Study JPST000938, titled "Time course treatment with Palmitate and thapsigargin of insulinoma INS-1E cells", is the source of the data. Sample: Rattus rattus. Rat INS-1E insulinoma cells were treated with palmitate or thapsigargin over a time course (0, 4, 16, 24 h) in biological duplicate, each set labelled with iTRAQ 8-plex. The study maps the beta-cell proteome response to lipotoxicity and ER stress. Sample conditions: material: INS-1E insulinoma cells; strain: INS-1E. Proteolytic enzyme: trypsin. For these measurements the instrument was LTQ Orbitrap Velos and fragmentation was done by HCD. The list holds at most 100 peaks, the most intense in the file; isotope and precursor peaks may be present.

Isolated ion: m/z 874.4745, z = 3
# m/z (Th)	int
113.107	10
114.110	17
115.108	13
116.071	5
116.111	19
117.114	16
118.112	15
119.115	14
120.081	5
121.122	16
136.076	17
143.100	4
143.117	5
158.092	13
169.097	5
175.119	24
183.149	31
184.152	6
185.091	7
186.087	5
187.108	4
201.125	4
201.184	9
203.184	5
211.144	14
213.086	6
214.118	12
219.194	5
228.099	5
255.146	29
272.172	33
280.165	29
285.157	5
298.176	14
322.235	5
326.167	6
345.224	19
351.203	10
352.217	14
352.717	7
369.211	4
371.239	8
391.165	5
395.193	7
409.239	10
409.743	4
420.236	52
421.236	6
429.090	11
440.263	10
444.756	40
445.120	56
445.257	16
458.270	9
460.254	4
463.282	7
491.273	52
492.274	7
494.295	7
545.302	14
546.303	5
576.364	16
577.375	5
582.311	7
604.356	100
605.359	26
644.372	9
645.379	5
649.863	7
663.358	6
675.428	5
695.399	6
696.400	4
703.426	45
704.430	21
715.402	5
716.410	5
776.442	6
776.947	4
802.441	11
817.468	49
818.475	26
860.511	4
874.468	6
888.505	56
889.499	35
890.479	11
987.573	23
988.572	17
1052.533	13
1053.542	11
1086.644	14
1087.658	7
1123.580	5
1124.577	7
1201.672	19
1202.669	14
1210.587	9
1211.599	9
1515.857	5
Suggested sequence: [+304.2054]-DALVNAVVDPLSAYSSAVSSVPR (confident)
PTMs: an iTRAQ 8-plex tag on the N-terminus | Formula: C108[13C]7H189N30[15N]O38 | Monoisotopic mass: 2620.4015 Da | Share of listed intensity explained: 77% | Residues whose order the peaks leave open: P10-L11, Y14-S15
What each peak is: 113.107 reporter ion, 114.110 reporter ion, 115.108 reporter ion, 116.111 reporter ion, 117.114 reporter ion, 118.112 reporter ion, 119.115 reporter ion, 121.122 reporter ion, 136.076 imm Y, 158.092 y1-NH3, 169.097 internal VS-H2O, 175.119 y1, 183.149 internal PL-CO, 184.152 internal PL-CO 13C, 185.091 internal DP-CO, 186.087 internal NA, 187.108 internal VS, 201.125 internal LS, 211.144 internal PL, 213.086 internal DP, 214.118 internal VN, 255.146 y2-NH3, 272.172 y2, 280.165 internal PLS-H2O, 285.157 internal VNA, 298.176 internal PLS, 326.167 internal DPL, 369.211 internal PLSA, 371.239 y3, 420.236 b1, 421.236 b1 13C, 440.263 y4-H2O, 458.270 y4, 463.282 a2, 491.273 b2, 492.274 b2 13C, 545.302 y5, 546.303 y5 13C, 576.364 a3, 577.375 a3 13C, 604.356 b3, 605.359 b3 13C, 644.372 y6, 645.379 y6 13C, 675.428 a4, 703.426 b4, 704.430 b4 13C, 715.402 y7, 802.441 y8, 817.468 b5, 818.475 b5 13C, 860.511 a6, 874.468 prec+++, 888.505 b6, 889.499 b6 13C, 987.573 b7, 988.572 b7 13C, 1052.533 y10, 1053.542 y10 13C, 1086.644 b8, 1087.658 b8 13C, 1123.580 y11, 1201.672 b9, 1202.669 b9 13C, 1210.587 y12, 1211.599 y12 13C